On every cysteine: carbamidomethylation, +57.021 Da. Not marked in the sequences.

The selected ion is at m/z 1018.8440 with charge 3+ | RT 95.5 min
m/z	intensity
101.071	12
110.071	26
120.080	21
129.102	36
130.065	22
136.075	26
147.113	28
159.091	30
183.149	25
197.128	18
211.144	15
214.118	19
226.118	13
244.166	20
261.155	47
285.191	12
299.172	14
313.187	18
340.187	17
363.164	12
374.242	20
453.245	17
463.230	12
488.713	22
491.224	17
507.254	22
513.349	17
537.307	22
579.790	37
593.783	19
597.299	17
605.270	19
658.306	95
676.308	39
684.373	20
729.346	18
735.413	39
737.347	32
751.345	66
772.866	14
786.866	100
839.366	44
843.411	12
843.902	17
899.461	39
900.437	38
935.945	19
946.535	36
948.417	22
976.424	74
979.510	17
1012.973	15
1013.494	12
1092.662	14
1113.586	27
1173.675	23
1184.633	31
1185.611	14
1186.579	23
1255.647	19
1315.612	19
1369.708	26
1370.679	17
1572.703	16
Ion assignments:
- y1 +K, 147.113
- y2 +N, 261.155
- y3 +I, 374.242
- y4 +Y, 537.307
- y5 +F, 684.373
- y7 +SQ, 899.461
- y9 +TL, 1113.586
- y10 +A, 1184.633
- y11 +A, 1255.647
- y12 +N, 1369.708
- b4, 491.224
- b5 +N, 605.270
- b6 +A, 676.308
- b7 +Y, 839.366
- b8 +H, 976.424
- b8 2+, 488.713
- b10 +PI, 1186.579
- b10 2+, 593.783
- b11 +E, 1315.612
- b11 2+, 658.306
- b12 2+ +W, 751.345
- b13 +A, 1572.703
- b13 2+, 786.866
- b14 2+ +I, 843.411
- b15 2+ +N, 900.437
- b16 2+ +A, 935.945
- y1-H2O, 129.102
- b18-H2O 2+, 1012.973
- b18-NH3 2+, 1013.494
- a2, 197.128
- a4, 463.230
- int. PI-CO, 183.149
- int. PI, 211.144
- int. AIN, 299.172
- int. PIE, 340.187
- int. SQF, 363.164
- int. PIEWA, 597.299
- Imm-Q, 101.071
- Imm-H, 110.071
- Imm-F, 120.080
- Imm-Y, 136.075
- Imm-W, 159.091
Potential peptides:
#1 (-17.03)-QLEHNAYHPIEWAINAATLSQFYINK (very strong, 99%)
Chemical formula: C142H204N36O40; Intensity explained: 72%; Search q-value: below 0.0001; Source protein: KIF-binding protein (KIFBP, Q96EK5); Neutral mass: 3053.510 Da; Order not fixed by the main ion series: Q1-H4, P9-I10, T18-L19, S20-Q21

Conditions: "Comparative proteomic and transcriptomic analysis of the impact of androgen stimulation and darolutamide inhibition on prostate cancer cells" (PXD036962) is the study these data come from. Biological source: Homo sapiens. Recorded for this sample: strain: VCaP; material: prostate cancer cell line. Digested with trypsin. Measured on Q Exactive Plus (HCD).